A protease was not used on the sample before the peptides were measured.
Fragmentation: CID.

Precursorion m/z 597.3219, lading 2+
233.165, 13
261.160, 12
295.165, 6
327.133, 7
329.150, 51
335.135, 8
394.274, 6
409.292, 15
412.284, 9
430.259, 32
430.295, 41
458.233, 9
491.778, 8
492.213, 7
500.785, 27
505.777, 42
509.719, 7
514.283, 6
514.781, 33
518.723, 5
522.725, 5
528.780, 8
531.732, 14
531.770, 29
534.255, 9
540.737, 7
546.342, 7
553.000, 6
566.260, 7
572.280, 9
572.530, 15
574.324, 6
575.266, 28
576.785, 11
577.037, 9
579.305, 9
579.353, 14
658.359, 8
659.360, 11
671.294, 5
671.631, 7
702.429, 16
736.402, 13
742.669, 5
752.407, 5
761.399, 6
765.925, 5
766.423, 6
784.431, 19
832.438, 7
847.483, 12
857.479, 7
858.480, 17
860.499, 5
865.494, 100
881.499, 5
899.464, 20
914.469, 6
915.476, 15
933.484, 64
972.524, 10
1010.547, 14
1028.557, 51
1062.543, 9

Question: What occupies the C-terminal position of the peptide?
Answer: Phenylalanine, F.

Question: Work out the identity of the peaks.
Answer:
y2 +YF	329.150
y3 +Y	492.213
y5 +RL	761.399
y6 +A	832.438
y7 +T	933.484
b2 +IF	261.160
b6	702.429
b7 +Y	865.494
b8 +Y	1028.557
b8(2+)	514.781
y7-18	915.476
y8-18	1062.543
y8-18(2+)	531.770
b7-18	847.483
b8-18	1010.547
b8-18(2+)	505.777
a2	233.165
internal YY	327.133

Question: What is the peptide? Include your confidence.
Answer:
#1 IFTARLYYF [0.99]